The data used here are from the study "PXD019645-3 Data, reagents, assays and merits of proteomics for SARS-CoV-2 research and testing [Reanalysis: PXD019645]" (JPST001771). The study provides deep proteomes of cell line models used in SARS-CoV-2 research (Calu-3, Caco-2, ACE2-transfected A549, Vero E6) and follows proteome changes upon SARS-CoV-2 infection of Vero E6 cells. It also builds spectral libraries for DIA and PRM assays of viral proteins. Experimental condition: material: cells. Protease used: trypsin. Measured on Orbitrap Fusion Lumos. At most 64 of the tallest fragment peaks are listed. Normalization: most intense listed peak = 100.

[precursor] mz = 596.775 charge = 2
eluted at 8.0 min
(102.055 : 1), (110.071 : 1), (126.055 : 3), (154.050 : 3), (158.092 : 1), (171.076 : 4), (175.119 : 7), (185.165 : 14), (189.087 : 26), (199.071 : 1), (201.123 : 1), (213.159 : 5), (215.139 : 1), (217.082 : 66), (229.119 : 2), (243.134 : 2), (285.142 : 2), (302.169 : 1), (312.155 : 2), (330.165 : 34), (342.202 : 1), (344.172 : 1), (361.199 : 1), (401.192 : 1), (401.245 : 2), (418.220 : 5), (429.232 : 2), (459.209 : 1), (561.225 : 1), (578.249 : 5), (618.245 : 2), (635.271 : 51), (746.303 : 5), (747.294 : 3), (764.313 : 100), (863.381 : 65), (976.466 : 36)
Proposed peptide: SELVEGC[+57.0215]GWR
Conf.: 99%
Not ruled out: none in contention
Modifications: carbamidomethylation on C7
Backbone bonds with an ion: 8 of 9
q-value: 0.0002
Fragment ions:
* 102.055 = immonium E
* 158.092 = y1-NH3
* 175.119 = y1
* 185.165 = internal LV-CO
* 189.087 = a2
* 199.071 = b2-H2O
* 201.123 = internal VE-CO
* 213.159 = internal LV
* 215.139 = internal EL-CO
* 217.082 = b2
* 229.119 = internal VE
* 243.134 = internal EL
* 302.169 = a3
* 312.155 = b3-H2O
* 330.165 = b3
* 342.202 = internal ELV
* 344.172 = y2-NH3
* 361.199 = y2
* 401.192 = y3-NH3
* 418.220 = y3
* 429.232 = b4
* 561.225 = y4-NH3
* 578.249 = y4
* 618.245 = y5-NH3
* 635.271 = y5
* 746.303 = y6-H2O
* 747.294 = y6-NH3
* 764.313 = y6
* 863.381 = y7
* 976.466 = y8